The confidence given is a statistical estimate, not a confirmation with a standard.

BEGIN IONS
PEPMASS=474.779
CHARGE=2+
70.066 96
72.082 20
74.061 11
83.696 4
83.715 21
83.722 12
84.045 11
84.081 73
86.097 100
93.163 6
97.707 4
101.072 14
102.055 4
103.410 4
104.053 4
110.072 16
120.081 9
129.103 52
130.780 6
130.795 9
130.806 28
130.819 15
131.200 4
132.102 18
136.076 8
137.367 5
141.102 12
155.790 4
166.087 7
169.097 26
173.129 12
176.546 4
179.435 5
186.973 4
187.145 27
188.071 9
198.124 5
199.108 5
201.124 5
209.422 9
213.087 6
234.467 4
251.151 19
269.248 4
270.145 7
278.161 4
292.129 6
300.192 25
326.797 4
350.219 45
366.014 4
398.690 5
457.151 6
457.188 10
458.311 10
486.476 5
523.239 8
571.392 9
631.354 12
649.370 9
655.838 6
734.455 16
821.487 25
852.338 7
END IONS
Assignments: {"immonium P": 70.066, "immonium V": 72.082, "immonium T": 74.061, "immonium L/I": 86.097, "immonium H": 110.072, "y1": 132.102, "b2": 251.151, "internal TPA": 270.145, "y3": 300.192, "b3": 350.219, "b6-H2O": 631.354, "b6": 649.370}
Call: IHVPTTPAL
Assignment confidence: 85%
PTMs: none
Formula: C44H73N11O12
Share of listed intensity explained: 40%
Backbone bonds with an ion: 4 of 8
Protein match: Pleckstrin homology domain-containing family G member 2 (PLEKHG2, Q9H7P9)
Species: Homo sapiens
Residues whose order the peaks leave open: I1-H2, P4-T6, P7-A8

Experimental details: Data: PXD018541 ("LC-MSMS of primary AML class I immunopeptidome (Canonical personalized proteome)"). Organism(s): Homo sapiens. Recorded for this sample: material: leukemic blasts; clinical group: acute myeloid leukemia; extract: MHC class I peptides. A protease was not used on the sample before the peptides were measured. Instrument = Q Exactive HF.